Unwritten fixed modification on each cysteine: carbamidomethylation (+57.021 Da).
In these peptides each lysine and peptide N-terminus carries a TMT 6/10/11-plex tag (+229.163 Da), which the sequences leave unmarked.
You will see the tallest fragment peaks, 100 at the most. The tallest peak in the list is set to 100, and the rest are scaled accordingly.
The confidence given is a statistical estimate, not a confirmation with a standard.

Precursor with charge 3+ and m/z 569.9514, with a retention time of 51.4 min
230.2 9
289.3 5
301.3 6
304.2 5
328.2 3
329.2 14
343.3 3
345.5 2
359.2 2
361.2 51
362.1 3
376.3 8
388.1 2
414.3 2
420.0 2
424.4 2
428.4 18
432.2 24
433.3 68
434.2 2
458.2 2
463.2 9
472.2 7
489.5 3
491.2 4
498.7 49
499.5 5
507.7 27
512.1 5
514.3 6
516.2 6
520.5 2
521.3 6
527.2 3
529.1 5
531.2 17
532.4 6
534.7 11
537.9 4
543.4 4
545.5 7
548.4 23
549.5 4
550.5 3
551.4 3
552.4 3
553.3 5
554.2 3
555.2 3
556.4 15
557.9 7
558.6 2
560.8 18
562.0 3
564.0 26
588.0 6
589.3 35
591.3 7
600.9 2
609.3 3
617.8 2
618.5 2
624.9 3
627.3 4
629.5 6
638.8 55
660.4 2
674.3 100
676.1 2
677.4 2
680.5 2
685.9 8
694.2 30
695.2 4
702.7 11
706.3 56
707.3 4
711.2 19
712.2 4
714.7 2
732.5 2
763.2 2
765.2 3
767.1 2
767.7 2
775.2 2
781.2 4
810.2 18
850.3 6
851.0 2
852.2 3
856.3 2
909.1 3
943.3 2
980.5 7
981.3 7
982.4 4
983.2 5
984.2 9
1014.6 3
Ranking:
1. AAPEEESAYVAGER, probability 0.99
Modified residues: only the fixed ones
Chemical formula: C70[13C]4H115N18[15N]O27
Precursor error: +0.5 ppm
Matched intensity: 46%
Cleavages seen: 7 of 13
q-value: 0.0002
Species: Mus musculus
Precursor neutral mass: 1706.832 Da
Cleavage: one end was not made by the enzyme
Order not fixed by the main ion series: A1-E5, E6-S7, E13-R14
Assignments:
m/z 674.3: b11(2+)
m/z 638.8: b10(2+)
m/z 361.2: y3
m/z 498.7: b8-H2O(2+)
m/z 589.3: b9(2+)
m/z 694.2: y6
m/z 507.7: b8(2+)
m/z 564.0: precursor-H2O(3+)
m/z 432.2: y4
m/z 531.2: y5
m/z 702.7: b12(2+)
m/z 463.2: b7-H2O(2+)
m/z 981.3: y9
m/z 304.2: y2
m/z 982.4: y9 M+1
m/z 695.2: y6 M+1
m/z 362.1: y3 M+1
m/z 943.3: b7

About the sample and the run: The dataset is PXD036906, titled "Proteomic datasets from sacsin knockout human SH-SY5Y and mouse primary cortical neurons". Sample: Mus musculus. Protein cleavage by trypsin. Acquired with CID fragmentation. Fragment tolerance: 0.5 m/z.